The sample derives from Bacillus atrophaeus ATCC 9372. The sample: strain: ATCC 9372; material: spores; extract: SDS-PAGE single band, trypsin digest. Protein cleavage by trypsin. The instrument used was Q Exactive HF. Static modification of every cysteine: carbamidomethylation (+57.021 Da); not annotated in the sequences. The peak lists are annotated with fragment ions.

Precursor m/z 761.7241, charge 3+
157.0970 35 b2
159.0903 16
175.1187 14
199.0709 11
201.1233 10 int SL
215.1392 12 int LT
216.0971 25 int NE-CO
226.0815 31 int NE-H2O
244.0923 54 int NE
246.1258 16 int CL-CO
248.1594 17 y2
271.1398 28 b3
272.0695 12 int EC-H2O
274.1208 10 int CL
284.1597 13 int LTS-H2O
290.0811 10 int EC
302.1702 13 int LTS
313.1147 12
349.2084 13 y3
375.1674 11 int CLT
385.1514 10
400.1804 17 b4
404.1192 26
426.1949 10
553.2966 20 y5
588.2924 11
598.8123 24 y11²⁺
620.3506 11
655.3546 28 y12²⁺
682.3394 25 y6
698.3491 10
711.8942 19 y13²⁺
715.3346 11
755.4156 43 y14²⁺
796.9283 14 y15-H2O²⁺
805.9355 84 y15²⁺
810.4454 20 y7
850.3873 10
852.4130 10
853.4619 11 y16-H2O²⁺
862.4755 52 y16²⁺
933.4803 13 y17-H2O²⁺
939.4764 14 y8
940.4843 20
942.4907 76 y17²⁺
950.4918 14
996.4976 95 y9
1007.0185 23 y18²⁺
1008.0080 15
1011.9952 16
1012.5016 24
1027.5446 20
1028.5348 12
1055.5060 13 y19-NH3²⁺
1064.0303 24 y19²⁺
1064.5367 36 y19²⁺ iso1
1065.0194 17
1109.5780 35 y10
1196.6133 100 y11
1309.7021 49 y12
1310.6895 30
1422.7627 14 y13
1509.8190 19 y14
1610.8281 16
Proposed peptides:
1) GVNECLTSLLSLGEKEGFTTK (prob. 99%)
Error: +1.8 ppm | Intensity explained: 77% | Cleavages seen: 17 of 20 | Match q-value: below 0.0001 | Protein match: Dipeptidase PepV (BATR1942_12795, A0ABN3ZEQ4) | Position in protein: 42-62 | Measured neutral mass: 2282.150 Da | Order taken from the database: G1-V2, G17-F18, T20-K21